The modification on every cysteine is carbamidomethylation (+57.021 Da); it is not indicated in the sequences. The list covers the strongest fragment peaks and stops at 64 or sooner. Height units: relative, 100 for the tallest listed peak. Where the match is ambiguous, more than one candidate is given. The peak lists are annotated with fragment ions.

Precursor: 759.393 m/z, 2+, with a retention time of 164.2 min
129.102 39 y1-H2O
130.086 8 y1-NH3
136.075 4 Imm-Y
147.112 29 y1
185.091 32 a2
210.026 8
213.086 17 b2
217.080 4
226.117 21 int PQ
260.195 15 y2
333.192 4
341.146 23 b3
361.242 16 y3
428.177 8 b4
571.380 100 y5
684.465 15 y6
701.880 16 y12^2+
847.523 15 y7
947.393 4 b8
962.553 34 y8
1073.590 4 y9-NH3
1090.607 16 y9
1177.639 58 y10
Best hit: DPQSQDYLPLTLK (70%) or DPQSQDYIPLTLK (25%)
Observed mass: 1516.771 Da

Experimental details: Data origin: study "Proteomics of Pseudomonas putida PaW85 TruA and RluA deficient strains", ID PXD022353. The sample derives from Pseudomonas putida KT2440. Experimental condition: strain: PaW85 (KT2440 isogenic); material: whole cells; genotype: truA deletion; medium: M9 glucose + casamino acids; time: mid-log phase. The peptides come from proteins digested with trypsin. These spectra were measured on LTQ Orbitrap XL.